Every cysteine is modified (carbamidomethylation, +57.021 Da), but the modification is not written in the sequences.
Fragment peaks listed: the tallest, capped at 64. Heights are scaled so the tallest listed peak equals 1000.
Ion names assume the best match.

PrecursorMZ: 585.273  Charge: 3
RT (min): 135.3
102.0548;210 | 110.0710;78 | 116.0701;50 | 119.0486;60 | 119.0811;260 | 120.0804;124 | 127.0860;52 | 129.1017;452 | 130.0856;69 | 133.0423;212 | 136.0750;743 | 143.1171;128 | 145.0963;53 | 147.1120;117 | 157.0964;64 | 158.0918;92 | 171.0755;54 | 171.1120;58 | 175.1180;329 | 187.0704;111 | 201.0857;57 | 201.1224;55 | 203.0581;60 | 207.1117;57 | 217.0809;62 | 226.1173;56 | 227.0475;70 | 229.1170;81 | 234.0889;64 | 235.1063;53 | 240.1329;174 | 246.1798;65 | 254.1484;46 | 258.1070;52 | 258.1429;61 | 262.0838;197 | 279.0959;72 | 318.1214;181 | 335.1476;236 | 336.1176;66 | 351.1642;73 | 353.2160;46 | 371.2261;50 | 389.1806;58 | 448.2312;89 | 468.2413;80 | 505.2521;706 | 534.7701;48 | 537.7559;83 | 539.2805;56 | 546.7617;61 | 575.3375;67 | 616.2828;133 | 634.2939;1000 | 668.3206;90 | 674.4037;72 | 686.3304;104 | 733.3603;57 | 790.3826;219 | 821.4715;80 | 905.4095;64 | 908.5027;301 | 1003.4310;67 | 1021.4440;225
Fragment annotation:
- y1, 175.1180
- y2, 335.1476
- y3, 448.2312
- y4, 505.2521
- y5, 634.2939
- y6, 733.3603
- y7, 790.3826
- y8, 905.4095
- b2, 258.1429
- b3, 371.2261
- b6, 686.3304
- b9, 1021.4440
- y1-NH3, 158.0918
- y2-NH3, 318.1214
- y5-H2O, 616.2828
- b2-H2O, 240.1329
- b3-H2O, 353.2160
- b4-H2O, 468.2413
- b5-H2O, 539.2805
- b6-H2O, 668.3206
- b9-H2O, 1003.4310
- a1, 102.0548
- int GV-CO, 129.1017
- int GL-CO, 143.1171
- int GV, 157.0964
- int GL, 171.1120
- int DA, 187.0704
- int AE, 201.0857
- int LD-CO, 201.1224
- int LD, 229.1170
- int YD, 279.0959
- int YDG, 336.1176
- imm(C(cam)), 133.0423
- imm(Y), 136.0750
Best match: EKLDAEYDGVEGLCR
Reliability: high, 99%
Alternatives: none found
Modifications: only the fixed ones; Chemical formula: C73H116N20O28S; Intensity explained: 71%; Cleavages seen: 11 of 14; Species: Brugia malayi; Stretches of unproven order: E1-K2, D4-E6
Likely co-fragmented peptide: TCSFVSEIVK (2+), giving y1 147.1120, y2 246.1798, b2 262.0838, y5 575.3375, y6 674.4037, y7 821.4715, y8 908.5027

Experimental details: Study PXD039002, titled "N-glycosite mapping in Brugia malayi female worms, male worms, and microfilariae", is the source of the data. The sample was taken from Brugia malayi. Recorded for this sample: material: whole worms; time: adult male; treatment: PNGase F deglycosylation in 18O water; extract: total tryptic peptides (no enrichment). The proteins were cleaved with trypsin. Spectra from Q Exactive.